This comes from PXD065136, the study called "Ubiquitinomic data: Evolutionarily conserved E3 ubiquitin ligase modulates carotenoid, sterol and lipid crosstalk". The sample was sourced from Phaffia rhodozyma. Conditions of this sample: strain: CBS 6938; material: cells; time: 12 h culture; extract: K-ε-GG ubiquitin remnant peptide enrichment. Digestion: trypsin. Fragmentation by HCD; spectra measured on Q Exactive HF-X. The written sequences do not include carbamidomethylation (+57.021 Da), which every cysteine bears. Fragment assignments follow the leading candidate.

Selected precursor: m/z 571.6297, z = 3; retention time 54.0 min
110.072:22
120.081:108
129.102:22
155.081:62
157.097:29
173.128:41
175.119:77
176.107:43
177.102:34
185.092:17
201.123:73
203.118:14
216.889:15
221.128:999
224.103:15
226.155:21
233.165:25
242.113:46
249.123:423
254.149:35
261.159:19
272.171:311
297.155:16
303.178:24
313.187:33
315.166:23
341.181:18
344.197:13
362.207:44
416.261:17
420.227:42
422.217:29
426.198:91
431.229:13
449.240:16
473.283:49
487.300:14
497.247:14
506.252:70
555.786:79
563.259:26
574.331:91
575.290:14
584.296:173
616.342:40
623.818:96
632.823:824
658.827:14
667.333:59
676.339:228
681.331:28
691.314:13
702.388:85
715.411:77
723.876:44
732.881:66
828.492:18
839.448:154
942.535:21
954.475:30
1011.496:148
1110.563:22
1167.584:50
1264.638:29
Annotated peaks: 175.119: y1+ +R | 303.178: y2+ +Q | 416.261: y3+ +L | 473.283: y4+ +G | 574.331: y5+ +T | 839.448: y7+ +HQ | 420.227: y7++ | 954.475: y8+ +D | 1110.563: y10+ +VG | 555.786: y10++ | 1167.584: y11+ +G | 584.296: y11++ | 1264.638: y12+ +P | 632.823: y12++ | 676.339: y13++ +S | 732.881: y14++ +L | 249.123: b2+ +TF | 362.207: b3+ +L | 449.240: b4+ +S | 702.388: b7+ +PGV | 1011.496: b10+ +GDH | 506.252: b10++ | 575.290: y11-H2O++ | 623.818: y12-H2O++ | 667.333: y13-H2O++ | 723.876: y14-H2O++ | 344.197: b3-H2O+ | 431.229: b4-H2O+ | 497.247: b10-H2O++ | 221.128: a2+ | 129.102: int. GV-CO | 155.081: int. PG | 157.097: int. GV | 185.092: int. SP | 224.103: int. SPG-H2O | 233.165: int. FL-CO | 242.113: int. SPG | 254.149: int. PGV | 261.159: int. FL | 341.181: int. SPGV | 426.198: int. PGVGD | 563.259: int. PGVGDH | 110.072: Imm-H | 120.081: Imm-F
Hits:
* TFLSPGVGDHQTGLQR: high, 99%
Modifications: none; Precursor error: +1.8 ppm; Bond coverage: 14 of 15; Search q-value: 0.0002; Protein match: NADPH oxidase (A0A0F7SR79); Measured neutral mass: 1711.867 Da; Residues whose order the peaks leave open: T1-F2
Further peaks fit a co-eluting peptide: VTNIVEAAAVR, charge 2, m/z 571.83; its peaks: 201.123: b2+ | 315.166: b3+ | 487.300: y5+ | 616.342: y6+ | 715.411: y7+ | 828.492: y8+ | 942.535: y9+